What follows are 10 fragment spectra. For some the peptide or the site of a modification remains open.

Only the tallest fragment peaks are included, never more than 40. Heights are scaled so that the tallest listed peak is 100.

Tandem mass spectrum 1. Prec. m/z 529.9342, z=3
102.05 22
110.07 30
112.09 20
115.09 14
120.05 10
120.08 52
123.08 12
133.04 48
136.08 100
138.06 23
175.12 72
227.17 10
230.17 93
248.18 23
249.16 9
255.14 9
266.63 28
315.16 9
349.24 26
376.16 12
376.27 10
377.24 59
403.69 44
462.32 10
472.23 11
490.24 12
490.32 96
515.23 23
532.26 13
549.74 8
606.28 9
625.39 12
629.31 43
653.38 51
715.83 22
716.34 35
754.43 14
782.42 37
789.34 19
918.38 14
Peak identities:
m/z 175.12: y1 +R
m/z 403.69: y5++
m/z 549.74: y7++ +YE
m/z 606.28: y8++ +L
m/z 377.24: b1 +[+229.1629]-F
m/z 490.32: b2 +L
m/z 653.38: b3 +Y
m/z 782.42: b4 +E
m/z 532.26: y3-NH3
m/z 266.63: y3-NH3++
m/z 629.31: y4-NH3
m/z 315.16: y4-NH3++
m/z 789.34: y5-NH3
m/z 918.38: y6-NH3
m/z 349.24: a1
m/z 462.32: a2
m/z 625.39: a3
m/z 754.43: a4
m/z 472.23: int. PW[+31.9898]R
m/z 102.05: Imm-E
m/z 112.09: Imm-R-NH3
m/z 120.08: Imm-F
m/z 133.04: Imm-C(cam)
m/z 136.08: Imm-Y
m/z 230.17: tag ion
Best candidate: [+229.1629]-FLYEC[+57.0215]PW[+31.9898]RR (high, 85%); alternatively other (very low, 15%)

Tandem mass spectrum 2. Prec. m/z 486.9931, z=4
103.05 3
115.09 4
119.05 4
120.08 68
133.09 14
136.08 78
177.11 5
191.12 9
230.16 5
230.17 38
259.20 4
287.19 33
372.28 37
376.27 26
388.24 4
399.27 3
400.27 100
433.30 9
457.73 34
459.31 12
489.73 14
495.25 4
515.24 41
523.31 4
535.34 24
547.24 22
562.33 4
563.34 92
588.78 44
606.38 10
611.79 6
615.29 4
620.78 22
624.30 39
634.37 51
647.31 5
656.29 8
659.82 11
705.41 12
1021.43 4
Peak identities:
m/z 376.27: y1 +K[+229.1629]
m/z 523.31: y2 +M[+15.9949]
m/z 547.24: y7++
m/z 620.78: y8++ +F
m/z 656.29: y9++ +A
m/z 287.19: b1 +[+229.1629]-G
m/z 400.27: b2 +L
m/z 563.34: b3 +Y
m/z 634.37: b4 +A
m/z 705.41: b5 +A
m/z 459.31: y2-CH4SO
m/z 515.24: y7-CH4SO++
m/z 588.78: y8-CH4SO++
m/z 624.30: y9-CH4SO++
m/z 259.20: a1
m/z 372.28: a2
m/z 535.34: a3
m/z 606.38: a4
m/z 120.08: Imm-F
m/z 136.08: Imm-Y
m/z 230.17: tag ion
Best candidate: [+229.1629]-GLYAAFDC[+57.0215]TATM[+15.9949]K[+229.1629] and a sodium ion in place of a proton (+21.982 Da), position not fixed by the fragments (high, 90%)

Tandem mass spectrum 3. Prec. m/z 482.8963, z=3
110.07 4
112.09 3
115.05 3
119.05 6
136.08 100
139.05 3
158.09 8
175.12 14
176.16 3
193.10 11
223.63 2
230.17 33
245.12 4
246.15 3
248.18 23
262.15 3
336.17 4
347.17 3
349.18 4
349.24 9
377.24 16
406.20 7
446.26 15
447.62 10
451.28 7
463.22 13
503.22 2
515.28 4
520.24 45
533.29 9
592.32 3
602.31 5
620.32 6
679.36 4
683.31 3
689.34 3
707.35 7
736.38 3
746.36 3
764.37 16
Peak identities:
m/z 175.12: y1 +R
m/z 262.15: y2 +S
m/z 349.18: y3 +S
m/z 406.20: y4 +G
m/z 463.22: y5 +G
m/z 520.24: y6 +G
m/z 683.31: y7 +Y
m/z 377.24: b1 +[+229.1629]-F
m/z 446.26: b2 +S[-18.0106]
m/z 533.29: b3 +S
m/z 620.32: b4 +S
m/z 707.35: b5 +S
m/z 764.37: b6 +G
m/z 158.09: y1-NH3
m/z 245.12: y2-NH3
m/z 503.22: y6-NH3
m/z 515.28: b3-H2O
m/z 602.31: b4-H2O
m/z 689.34: b5-H2O
m/z 746.36: b6-H2O
m/z 349.24: a1
m/z 592.32: a4
m/z 679.36: a5
m/z 736.38: a6
m/z 115.05: int. GG
m/z 112.09: Imm-R-NH3
m/z 136.08: Imm-Y
m/z 230.17: tag ion
Best candidate: [+229.1629]-FS[-18.0106]SSSGYGGGSSR (high, 85%); alternatively [+229.1629]-FSS[-18.0106]SSGYGGGSSR (very low, 5%)
The fragments leave the site open.

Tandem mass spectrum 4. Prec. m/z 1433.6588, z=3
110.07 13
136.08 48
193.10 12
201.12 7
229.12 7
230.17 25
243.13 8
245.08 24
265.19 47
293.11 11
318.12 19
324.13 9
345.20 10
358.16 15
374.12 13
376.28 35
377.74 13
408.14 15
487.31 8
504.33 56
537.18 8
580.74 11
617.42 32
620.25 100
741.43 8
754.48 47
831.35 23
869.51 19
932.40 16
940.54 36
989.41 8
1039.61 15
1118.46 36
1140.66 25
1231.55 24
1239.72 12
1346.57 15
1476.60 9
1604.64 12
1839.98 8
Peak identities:
m/z 376.28: y1 +K[+229.1629]
m/z 504.33: y2 +Q
m/z 617.42: y3 +I
m/z 754.48: y4 +H
m/z 377.74: y4++
m/z 869.51: y5 +D
m/z 940.54: y6 +A
m/z 1039.61: y7 +V
m/z 1140.66: y8 +T
m/z 1239.72: y9 +V
m/z 741.43: y11++ +LE
m/z 345.20: b1 +[+229.1629]-D
m/z 620.25: b3 +C[+57.0215]D
m/z 831.35: b5 +PN
m/z 932.40: b6 +T
m/z 989.41: b7 +G
m/z 1118.46: b8 +E
m/z 1231.55: b9 +I
m/z 1346.57: b10 +D
m/z 487.31: y2-NH3
m/z 201.12: int. VT
m/z 229.12: int. ID
m/z 243.13: int. EI
m/z 245.08: int. DE
m/z 293.11: int. YE
m/z 324.13: int. ADH
m/z 358.16: int. EID
m/z 374.12: int. DEE
m/z 408.14: int. YED
m/z 537.18: int. YEDE
m/z 110.07: Imm-H
m/z 136.08: Imm-Y
m/z 230.17: tag ion
Best candidate: [+229.1629]-DC[+57.0215]DPNTGEIDEEGYEDEYVLEDLEVTVADHIQK[+229.1629] as its M+1 isotope (very high, 99%)

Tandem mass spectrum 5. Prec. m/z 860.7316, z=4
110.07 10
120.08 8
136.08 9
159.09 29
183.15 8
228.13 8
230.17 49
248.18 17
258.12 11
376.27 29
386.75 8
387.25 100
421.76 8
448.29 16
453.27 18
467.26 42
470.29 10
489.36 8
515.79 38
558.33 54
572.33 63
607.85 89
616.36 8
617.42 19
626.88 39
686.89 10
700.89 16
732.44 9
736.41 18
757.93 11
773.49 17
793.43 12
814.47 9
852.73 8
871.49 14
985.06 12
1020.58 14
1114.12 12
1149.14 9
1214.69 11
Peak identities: nothing assigned
Best candidate: no confident match

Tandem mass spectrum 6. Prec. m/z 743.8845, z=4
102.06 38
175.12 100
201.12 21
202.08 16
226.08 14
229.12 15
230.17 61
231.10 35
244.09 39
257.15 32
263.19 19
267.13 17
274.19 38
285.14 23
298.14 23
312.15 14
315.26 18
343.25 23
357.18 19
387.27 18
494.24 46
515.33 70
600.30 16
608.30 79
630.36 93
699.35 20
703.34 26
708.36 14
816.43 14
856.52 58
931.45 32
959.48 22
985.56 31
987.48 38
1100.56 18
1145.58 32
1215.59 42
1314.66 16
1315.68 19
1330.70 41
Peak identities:
m/z 175.12: y1 +R
m/z 274.19: y2 +V
m/z 387.27: y3 +L
m/z 515.33: y4 +Q
m/z 630.36: y5 +D
m/z 856.52: y7 +LL
m/z 985.56: y8 +E
m/z 1315.68: y11 +SNE
m/z 343.25: b1 +[+229.1629]-L
m/z 987.48: b6
m/z 494.24: b6++
m/z 1100.56: b7 +L
m/z 1215.59: b8 +D
m/z 608.30: b8++
m/z 1314.66: b9 +V
m/z 708.36: b10++ +T
m/z 699.35: b10-H2O++
m/z 315.26: a1
m/z 959.48: a6
m/z 201.12: int. VT
m/z 202.08: int. SN
m/z 226.08: int. NE-H2O
m/z 229.12: int. DL
m/z 231.10: int. TE
m/z 244.09: int. NE
m/z 357.18: int. LDQ
m/z 102.06: Imm-E
m/z 230.17: tag ion
Best candidate: [+229.1629]-LEDK[+42.0106]DDLDVTELSNEELLDQLVR (high, 90%)

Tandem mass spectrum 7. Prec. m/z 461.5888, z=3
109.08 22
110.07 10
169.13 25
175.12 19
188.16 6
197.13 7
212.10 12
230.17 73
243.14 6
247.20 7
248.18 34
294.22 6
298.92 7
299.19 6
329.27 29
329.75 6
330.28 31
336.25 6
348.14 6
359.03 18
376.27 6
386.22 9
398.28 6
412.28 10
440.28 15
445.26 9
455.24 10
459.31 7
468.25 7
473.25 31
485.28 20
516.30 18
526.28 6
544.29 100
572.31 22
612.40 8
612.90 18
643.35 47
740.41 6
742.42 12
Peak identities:
m/z 175.12: y1 +R
m/z 485.28: y4 +PNV
m/z 243.14: y4++
m/z 572.31: y5 +S
m/z 643.35: y6 +A
m/z 742.42: y7 +V
m/z 299.19: b1 +[+229.1629]-S[-18.0106]
m/z 386.22: b2 +S
m/z 473.25: b3 +S
m/z 544.29: b4 +A
m/z 740.41: b6 +PV
m/z 468.25: y4-NH3
m/z 455.24: b3-H2O
m/z 526.28: b4-H2O
m/z 445.26: a3
m/z 516.30: a4
m/z 169.13: int. PV-CO
m/z 197.13: int. PV
m/z 212.10: int. PN
m/z 230.17: tag ion
Best candidate: [+229.1629]-S[-18.0106]SSAPVASPNVR (moderate, 70%); alternatively [+229.1629]-SS[-18.0106]SAPVASPNVR (very low, 15%); alternatively [+229.1629]-SSS[-18.0106]APVASPNVR (very low, 10%)
The fragments leave the site open.

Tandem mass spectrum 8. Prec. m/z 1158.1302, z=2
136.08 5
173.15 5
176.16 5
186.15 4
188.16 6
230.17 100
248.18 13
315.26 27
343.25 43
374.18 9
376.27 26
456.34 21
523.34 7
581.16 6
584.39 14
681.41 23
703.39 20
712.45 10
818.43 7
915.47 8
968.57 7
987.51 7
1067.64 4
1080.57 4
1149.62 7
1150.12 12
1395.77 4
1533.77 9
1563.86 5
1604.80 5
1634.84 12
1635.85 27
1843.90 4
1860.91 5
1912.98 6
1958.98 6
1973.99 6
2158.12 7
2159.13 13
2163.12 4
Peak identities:
m/z 376.27: y1 +K[+229.1629]
m/z 523.34: y2 +F
m/z 681.41: y4 +SA
m/z 818.43: y5 +D[+21.9819]
m/z 915.47: y6 +P
m/z 343.25: b1 +[+229.1629]-I
m/z 456.34: b2 +I
m/z 584.39: b3 +Q
m/z 712.45: b4 +Q
m/z 968.57: b7 +AGQ
m/z 1067.64: b8 +V
m/z 1634.84: b12
m/z 315.26: a1
m/z 1149.62: parent-NH3++
m/z 230.17: tag ion
m/z 1150.12: parent-NH3++ isotope
Best candidate: [+229.1629]-IIQQAGQVWFPDSAFK[+229.1629], carrying a sodium ion in place of a proton (+21.982 Da) at an undetermined site (high, 90%)

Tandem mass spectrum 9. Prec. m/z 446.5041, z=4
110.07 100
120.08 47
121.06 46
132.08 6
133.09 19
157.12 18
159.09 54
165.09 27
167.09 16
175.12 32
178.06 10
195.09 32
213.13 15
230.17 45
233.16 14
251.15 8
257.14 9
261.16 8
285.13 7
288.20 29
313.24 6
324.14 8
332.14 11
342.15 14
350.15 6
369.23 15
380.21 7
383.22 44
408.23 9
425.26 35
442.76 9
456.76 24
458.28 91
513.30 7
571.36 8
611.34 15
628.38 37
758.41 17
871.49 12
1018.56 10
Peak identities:
m/z 175.12: y1 +R
m/z 288.20: y2 +L
m/z 425.26: y3 +H
m/z 213.13: y3++
m/z 611.34: y4 +W
m/z 758.41: y5 +F
m/z 871.49: y6 +L
m/z 1018.56: y7 +F
m/z 458.28: b1 +[+229.1629]-K[+100.0160]
m/z 571.36: b2 +I
m/z 628.38: b3 +G
m/z 383.22: b4++ +H
m/z 456.76: b5++ +F
m/z 513.30: b6++ +L
m/z 408.23: y3-NH3
m/z 167.09: int. GH-CO
m/z 195.09: int. GH
m/z 233.16: int. FL-CO
m/z 251.15: int. HL
m/z 257.14: int. HF-CO
m/z 261.16: int. FL
m/z 285.13: int. HF
m/z 324.14: int. WH
m/z 342.15: int. GHF
m/z 110.07: Imm-H
m/z 120.08: Imm-F
m/z 159.09: Imm-W
m/z 230.17: tag ion
Best candidate: [+229.1629]-K[+100.0160]IGHFLFWHLR (high, 90%)

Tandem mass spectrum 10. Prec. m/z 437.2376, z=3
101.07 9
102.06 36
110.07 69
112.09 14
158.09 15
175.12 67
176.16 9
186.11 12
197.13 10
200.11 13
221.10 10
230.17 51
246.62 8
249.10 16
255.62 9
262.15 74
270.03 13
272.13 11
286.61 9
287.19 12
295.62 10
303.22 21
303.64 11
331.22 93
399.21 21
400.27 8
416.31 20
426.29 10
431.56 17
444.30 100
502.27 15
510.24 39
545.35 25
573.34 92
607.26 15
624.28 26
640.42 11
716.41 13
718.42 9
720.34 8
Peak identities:
m/z 175.12: y1 +R
m/z 262.15: y2 +S
m/z 399.21: y3 +H
m/z 200.11: y3++
m/z 510.24: y4 +Q[-17.0265]
m/z 255.62: y4++
m/z 624.28: y5 +N
m/z 331.22: b1 +[+229.1629]-T
m/z 444.30: b2 +L
m/z 573.34: b3 +E
m/z 158.09: y1-NH3
m/z 246.62: y4-H2O++
m/z 607.26: y5-NH3
m/z 303.64: y5-H2O++
m/z 720.34: y6-NH3
m/z 426.29: b2-H2O
m/z 303.22: a1
m/z 416.31: a2
m/z 545.35: a3
m/z 431.56: parent-NH3+++
m/z 221.10: int. Q[-17.0265]H-CO
m/z 249.10: int. Q[-17.0265]H
m/z 102.06: Imm-E
m/z 110.07: Imm-H
m/z 112.09: Imm-R-NH3
m/z 230.17: tag ion
Best candidate: [+229.1629]-TLELNQ[-17.0265]HSR (low, 50%); alternatively [+229.1629]-TLELN[-17.0265]QHSR (very low, 20%); alternatively other (very low, 30%)
The fragments leave the site open.

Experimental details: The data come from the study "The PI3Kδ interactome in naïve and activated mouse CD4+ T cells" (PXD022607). The sample originates from Mus musculus. Enzyme used for proteolysis: trypsin. Acquired on Q Exactive Plus with HCD.